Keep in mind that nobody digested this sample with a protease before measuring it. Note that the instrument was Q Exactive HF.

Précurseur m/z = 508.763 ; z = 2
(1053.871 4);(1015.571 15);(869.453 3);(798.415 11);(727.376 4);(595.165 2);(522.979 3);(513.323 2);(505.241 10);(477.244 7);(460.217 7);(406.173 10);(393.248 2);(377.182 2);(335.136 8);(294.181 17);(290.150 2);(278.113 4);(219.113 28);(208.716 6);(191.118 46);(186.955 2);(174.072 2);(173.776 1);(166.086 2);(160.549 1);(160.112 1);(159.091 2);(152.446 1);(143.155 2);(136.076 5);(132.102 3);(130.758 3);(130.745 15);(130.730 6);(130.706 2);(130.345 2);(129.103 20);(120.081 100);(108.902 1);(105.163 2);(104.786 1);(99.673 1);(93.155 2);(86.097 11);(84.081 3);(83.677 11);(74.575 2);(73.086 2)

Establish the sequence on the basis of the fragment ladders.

Neutral precursor mass: 1015.511 Da, from m/z 508.763 at charge 2+.

Series: y; read from: C-terminus; start: water plus a proton (19.018):
y1 166.086: +147.068 = F
y2 294.181: +128.095 = K
y3 393.248: +99.067 = V
y? 727.376: +334.128 = a gap, left open
y? 798.415: +71.039 = A
y? 869.453: +71.038 = A
Last y -> MH+ (whole peptide): 147.07 = F

b series, N-terminal residue first, counted from a proton (1.007):
b2 219.113: +218.106 = perhaps A + F (order unknown)
b3 290.150: +71.037 = A

These singly charged ions give only part of the sequence: FAA(334.128 Da)VKF.

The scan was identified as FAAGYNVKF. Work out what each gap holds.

- GYN: calculated 334.128, observed 334.128
The whole peptide comes to 1015.513 Da, against 1015.511 measured.

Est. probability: 0.99
Marked peaks: 84.08 -> immonium K-NH3 | 120.08 -> immonium F | 136.08 -> immonium Y | 166.09 -> y1 | 191.12 -> a2 | 219.11 -> b2 | 278.11 -> internal-YN | 290.15 -> b3 | 294.18 -> y2 | 335.14 -> internal-GYN | 377.18 -> internal-YNV | 393.25 -> y3 | 406.17 -> internal-AGYN | 727.38 -> y6 | 798.42 -> y7 | 869.45 -> y8